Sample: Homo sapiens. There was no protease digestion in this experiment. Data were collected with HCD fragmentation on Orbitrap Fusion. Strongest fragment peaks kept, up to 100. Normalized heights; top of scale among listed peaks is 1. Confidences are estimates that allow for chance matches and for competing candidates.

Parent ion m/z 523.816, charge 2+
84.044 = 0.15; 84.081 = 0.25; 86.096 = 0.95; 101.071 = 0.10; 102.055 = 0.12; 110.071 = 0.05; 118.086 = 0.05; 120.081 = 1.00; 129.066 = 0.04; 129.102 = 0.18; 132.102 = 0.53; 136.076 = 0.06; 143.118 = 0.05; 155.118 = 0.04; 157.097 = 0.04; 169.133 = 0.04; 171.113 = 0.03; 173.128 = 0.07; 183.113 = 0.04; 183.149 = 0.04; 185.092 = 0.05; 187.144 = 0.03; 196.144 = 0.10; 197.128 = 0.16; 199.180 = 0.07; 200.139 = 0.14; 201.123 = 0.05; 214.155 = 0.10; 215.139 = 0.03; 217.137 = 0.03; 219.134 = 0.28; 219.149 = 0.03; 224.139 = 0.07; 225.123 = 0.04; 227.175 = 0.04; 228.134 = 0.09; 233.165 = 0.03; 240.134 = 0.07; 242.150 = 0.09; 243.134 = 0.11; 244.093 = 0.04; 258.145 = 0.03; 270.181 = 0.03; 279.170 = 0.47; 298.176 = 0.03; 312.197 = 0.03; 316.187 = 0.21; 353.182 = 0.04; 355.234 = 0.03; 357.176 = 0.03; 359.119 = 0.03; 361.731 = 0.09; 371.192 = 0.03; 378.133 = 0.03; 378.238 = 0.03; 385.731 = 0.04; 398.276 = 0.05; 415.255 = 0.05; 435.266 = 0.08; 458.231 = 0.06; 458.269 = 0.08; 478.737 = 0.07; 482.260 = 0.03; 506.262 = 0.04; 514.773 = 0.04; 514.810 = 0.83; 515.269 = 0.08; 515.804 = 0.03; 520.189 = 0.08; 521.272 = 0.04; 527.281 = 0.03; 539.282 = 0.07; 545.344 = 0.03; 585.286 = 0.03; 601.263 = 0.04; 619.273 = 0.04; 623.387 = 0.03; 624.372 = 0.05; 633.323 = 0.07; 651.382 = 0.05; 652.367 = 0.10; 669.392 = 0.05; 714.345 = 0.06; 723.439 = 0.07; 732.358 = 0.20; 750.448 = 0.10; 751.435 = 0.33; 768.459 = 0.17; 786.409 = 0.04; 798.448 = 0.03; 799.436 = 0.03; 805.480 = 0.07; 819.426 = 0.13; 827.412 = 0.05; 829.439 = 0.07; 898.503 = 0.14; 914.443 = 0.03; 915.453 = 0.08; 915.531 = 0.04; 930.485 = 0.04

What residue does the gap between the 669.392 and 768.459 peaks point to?
Gap of 99.067 observed, consistent with residue mass 99.068 for valine (V).

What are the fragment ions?
84.044 [Imm-E-H2O], 84.081 [Imm-K-NH3], 86.096 [Imm-L/I], 101.071 [a1], 102.055 [Imm-E], 120.081 [Imm-F], 132.102 [y1], 143.118 [int GL-CO], 171.113 [int GL], 214.155 [a2], 215.139 [int LE-CO], 224.139 [b2-H2O], 225.123 [b2-NH3], 240.134 [int EK-H2O], 242.150 [b2], 243.134 [int LE], 258.145 [int EK], 270.181 [int GLV], 279.170 [y2], 353.182 [b3-H2O], 371.192 [b3], 378.238 [y3], 398.276 [int KGLV], 458.269 [b8 2+], 482.260 [b4-NH3], 514.810 [prec-H2O 2+], 539.282 [b5-NH3], 651.382 [b6-H2O], 652.367 [b6-NH3], 669.392 [b6], 750.448 [b7-H2O], 751.435 [b7-NH3], 768.459 [b7], 805.480 [y7], 898.503 [b8-NH3], 915.531 [b8]

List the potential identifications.
QLEKGLVFL
ID confidence: confident, 99%
Next best: none

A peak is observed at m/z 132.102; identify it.
m/z 132.102: y1, the last residue (L), charge 1+.